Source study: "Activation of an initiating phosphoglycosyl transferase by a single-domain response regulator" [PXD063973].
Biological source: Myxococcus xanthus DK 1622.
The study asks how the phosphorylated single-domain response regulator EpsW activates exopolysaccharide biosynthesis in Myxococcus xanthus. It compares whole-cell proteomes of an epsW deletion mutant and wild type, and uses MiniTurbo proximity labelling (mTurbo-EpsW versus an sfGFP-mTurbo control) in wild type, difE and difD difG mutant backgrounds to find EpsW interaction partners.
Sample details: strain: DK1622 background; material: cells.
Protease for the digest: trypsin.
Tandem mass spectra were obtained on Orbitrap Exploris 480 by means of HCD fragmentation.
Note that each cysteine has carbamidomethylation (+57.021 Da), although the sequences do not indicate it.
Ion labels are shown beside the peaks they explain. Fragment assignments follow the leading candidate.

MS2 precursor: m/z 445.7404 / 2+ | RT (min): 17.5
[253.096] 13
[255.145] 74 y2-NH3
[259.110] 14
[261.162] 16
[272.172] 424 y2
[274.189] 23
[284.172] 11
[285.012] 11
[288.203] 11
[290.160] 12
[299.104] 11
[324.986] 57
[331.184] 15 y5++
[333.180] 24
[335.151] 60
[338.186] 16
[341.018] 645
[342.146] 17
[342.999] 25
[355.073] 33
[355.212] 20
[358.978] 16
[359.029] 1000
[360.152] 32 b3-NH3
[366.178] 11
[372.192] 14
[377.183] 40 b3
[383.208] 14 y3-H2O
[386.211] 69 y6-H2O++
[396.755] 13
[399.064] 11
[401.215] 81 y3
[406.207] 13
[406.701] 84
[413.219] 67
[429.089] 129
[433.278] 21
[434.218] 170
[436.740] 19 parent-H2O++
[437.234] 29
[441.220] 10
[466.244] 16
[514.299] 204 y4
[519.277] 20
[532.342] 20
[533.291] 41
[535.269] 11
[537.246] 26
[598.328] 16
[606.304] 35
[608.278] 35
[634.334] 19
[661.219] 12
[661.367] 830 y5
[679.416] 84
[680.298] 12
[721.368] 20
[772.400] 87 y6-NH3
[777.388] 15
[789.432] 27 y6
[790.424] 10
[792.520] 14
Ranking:
#1 TQFLEPR [firm]
PTMs: none
Error: +0.5 ppm
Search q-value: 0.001
Protein's organism: Myxococcus xanthus
Neutral mass: 889.466 Da
Order not fixed by the main ion series: P6-R7